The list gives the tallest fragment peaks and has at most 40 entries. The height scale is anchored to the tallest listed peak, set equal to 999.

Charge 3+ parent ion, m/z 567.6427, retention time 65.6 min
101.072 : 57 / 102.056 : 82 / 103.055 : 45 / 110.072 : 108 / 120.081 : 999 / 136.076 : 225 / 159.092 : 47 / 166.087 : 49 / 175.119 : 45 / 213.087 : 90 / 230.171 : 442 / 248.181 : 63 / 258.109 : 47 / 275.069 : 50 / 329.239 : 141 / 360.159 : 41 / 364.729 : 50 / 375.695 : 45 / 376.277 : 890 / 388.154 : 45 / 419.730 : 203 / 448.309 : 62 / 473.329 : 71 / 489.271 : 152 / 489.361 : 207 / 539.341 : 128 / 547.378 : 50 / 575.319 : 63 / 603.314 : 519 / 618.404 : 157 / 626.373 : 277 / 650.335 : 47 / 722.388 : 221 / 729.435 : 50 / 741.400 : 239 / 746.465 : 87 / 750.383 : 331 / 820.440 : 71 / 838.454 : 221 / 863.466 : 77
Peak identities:
376.28 → y1 +K[TMT6plex]
539.34 → y2 +Y
626.37 → y3 +S
741.40 → y4 +D
838.45 → y5 +P
419.73 → y5++
329.24 → b1 +[TMT6plex]-V
489.27 → b2 +C[Carbamidomethyl]
603.31 → b3 +N
750.38 → b4 +F
863.47 → b5 +L
820.44 → y5-H2O
575.32 → a3
722.39 → a4
213.09 → PD internal
120.08 → immonium F
136.08 → immonium Y
230.17 → intact tag
Candidates: {"[TMT6plex]-VC[Carbamidomethyl]NFLPDSYK[TMT6plex]": "99%"}
PTMs: a TMT 6/10/11-plex tag on the N-terminus, carbamidomethylation on C2 and a TMT 6/10/11-plex tag on K10
Formula: C72[13C]8H123N15[15N]2O21S
Calculated mass: 1699.9009 Da
Matched intensity: 78%
Protein: Prosaposin (PSAP, I3JUC5)
Residues: 456-465
Species: Oreochromis niloticus
Order not shown by the fragments: none

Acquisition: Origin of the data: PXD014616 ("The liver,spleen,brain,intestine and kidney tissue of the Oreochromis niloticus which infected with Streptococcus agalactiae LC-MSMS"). Taxonomy: Oreochromis niloticus niloticus. Experimental condition: fraction: 5. Protein digestion was performed with trypsin. The mass spectrometer used was Q Exactive, with HCD as the fragmentation method.